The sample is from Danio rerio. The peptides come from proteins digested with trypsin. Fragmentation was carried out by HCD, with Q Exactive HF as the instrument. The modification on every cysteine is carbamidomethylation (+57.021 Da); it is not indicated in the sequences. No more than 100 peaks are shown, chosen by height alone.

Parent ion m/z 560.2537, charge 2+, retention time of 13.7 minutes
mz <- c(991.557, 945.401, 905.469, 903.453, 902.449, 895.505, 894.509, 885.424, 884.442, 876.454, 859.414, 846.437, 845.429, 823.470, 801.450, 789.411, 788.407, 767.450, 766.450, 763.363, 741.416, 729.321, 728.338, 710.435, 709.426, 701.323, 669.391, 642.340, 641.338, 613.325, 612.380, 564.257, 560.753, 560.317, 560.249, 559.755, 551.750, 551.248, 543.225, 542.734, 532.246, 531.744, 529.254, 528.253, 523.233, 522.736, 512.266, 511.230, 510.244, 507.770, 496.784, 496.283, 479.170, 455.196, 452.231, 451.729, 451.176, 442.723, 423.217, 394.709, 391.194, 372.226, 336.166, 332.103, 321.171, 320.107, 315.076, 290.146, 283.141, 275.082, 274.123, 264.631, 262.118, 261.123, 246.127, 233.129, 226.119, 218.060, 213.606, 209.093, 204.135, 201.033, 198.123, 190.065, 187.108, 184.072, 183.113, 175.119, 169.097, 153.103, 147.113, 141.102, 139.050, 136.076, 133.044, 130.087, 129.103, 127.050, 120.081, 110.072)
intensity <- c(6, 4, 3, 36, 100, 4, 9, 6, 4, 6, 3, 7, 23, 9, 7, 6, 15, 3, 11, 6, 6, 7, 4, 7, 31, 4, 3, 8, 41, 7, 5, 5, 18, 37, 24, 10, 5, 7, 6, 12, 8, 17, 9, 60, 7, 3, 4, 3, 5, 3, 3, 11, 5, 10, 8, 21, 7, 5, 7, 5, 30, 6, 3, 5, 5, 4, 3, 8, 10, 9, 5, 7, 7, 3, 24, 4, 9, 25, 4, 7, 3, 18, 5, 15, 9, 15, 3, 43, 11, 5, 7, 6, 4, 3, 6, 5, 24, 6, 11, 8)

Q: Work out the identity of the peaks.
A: {"110.072": "immonium H", "120.081": "immonium F", "133.044": "immonium C(cam)", "175.119": "y1", "190.065": "a2", "218.060": "b2", "262.118": "int. GGF", "275.082": "b3", "290.146": "y2", "321.171": "y5++", "332.103": "b4", "391.194": "y3", "394.709": "y6++", "423.217": "y7++", "442.723": "y8-H2O++", "451.176": "a5", "451.729": "y8++", "452.231": "y8++ isotope", "479.170": "b5", "510.244": "y4-H2O", "511.230": "y4-NH3", "522.736": "y9-H2O++", "523.233": "y9-NH3++", "528.253": "y4", "529.254": "y4 isotope", "531.744": "y9++", "532.246": "y9++ isotope", "551.248": "prec-H2O++", "551.750": "prec-H2O++ isotope", "641.338": "y5", "642.340": "y5 isotope", "701.323": "a7", "729.321": "b7", "788.407": "y6", "789.411": "y6 isotope", "845.429": "y7", "846.437": "y7 isotope", "884.442": "y8-H2O", "885.424": "y8-NH3", "902.449": "y8", "903.453": "y8 isotope"}

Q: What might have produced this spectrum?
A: GCGGFLHTDR
Reliability: 99%

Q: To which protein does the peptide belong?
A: Cubilin (cubn, A0A8M9PME6), residues 2107 to 2116.

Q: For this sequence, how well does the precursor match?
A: Referenced to the computed m/z of 560.2536, the error is +0.1 ppm.

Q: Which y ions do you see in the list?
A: y1, y2, y3, y4, y5, y6, y7, y8 and y9.

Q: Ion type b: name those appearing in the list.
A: b2, b3, b4, b5 and b7.